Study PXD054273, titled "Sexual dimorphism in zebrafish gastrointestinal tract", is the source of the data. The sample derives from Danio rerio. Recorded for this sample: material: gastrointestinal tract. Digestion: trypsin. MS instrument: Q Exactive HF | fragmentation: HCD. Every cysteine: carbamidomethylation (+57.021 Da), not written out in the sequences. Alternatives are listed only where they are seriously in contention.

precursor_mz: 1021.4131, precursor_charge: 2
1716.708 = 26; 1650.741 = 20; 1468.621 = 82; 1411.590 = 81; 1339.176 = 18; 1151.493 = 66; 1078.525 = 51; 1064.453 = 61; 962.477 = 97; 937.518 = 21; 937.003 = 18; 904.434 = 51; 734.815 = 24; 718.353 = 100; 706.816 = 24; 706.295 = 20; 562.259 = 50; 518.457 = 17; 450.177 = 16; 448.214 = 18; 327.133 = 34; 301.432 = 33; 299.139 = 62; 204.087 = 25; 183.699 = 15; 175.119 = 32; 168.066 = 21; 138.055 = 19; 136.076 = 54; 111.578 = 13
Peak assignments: Y immonium (136.076), y(1) (175.119), a(2) (299.139), b(2) (327.133), y(4) (448.214), y(5) (562.259), y(12) 2+ (706.295), y(7) (718.353), y(13) 2+ (734.815), y(8) (904.434), y(9) (1064.453), y(10) (1151.493), y(12) (1411.590), y(13) (1468.621)
ID: YYSCGPYSCWGVNSADR [99%]
PTMs: only the fixed ones
Precursor error: +1.1 ppm
Intensity explained: 63%
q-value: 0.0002